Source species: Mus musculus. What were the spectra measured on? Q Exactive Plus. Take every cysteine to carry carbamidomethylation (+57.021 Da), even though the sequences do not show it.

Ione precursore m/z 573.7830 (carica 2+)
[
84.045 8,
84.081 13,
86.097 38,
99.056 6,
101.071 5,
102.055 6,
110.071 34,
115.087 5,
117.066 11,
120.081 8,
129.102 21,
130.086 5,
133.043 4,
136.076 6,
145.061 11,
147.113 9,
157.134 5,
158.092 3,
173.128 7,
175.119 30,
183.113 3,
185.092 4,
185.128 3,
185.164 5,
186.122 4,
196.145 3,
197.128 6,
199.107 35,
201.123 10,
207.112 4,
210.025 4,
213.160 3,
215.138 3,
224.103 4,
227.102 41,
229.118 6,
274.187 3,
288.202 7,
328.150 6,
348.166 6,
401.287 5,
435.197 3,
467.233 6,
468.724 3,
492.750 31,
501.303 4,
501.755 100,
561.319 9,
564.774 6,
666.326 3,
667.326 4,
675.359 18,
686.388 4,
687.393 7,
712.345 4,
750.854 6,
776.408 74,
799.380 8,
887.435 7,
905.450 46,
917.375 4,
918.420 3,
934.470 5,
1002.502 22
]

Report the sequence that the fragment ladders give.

The neutral mass of the precursor (m/z 573.7830, 2+) is 1145.551 Da.

y ladder as read from the C-terminus, with water plus a proton (19.018) as the base:
y1 175.119: +156.101 = R
y2 288.202: +113.083 = L/I
y3 401.287: +113.085 = L/I
y4 561.319: +160.032 = C(+57.02)
y5 675.359: +114.040 = N
y6 776.408: +101.049 = T
y7 905.450: +129.042 = E
y8 1002.502: +97.052 = P
The gap from the last y ion to the whole peptide (MH+) is 144.06, which corresponds to a gap that could be G + S

So far the sequence reads (144.06 Da)PETNCLLR, with masses in place of the unread parts. L is written for L/I.

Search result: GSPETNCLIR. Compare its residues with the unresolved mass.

144.06 = GS (calculated 144.053)
Calculated mass 1145.550 Da; observed 1145.551 Da.

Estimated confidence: 0.99
Fragment annotation:
ion	m/z
imm. E-H2O	84.045
imm. L/I	86.097
imm. E	102.055
a2	117.066
imm. C(cam)	133.043
b2	145.061
y1-NH3	158.092
y1	175.119
int(SP)	185.092
int(PE-CO)	199.107
b3-H2O	224.103
int(PE)	227.102
y2	288.202
int(PET)	328.150
y3	401.287
y8-H2O(2+)	492.750
y8(2+)	501.755
y4	561.319
precursor-H2O(2+)	564.774
y5	675.359
y6	776.408
y7-H2O	887.435
y7	905.450
y8	1002.502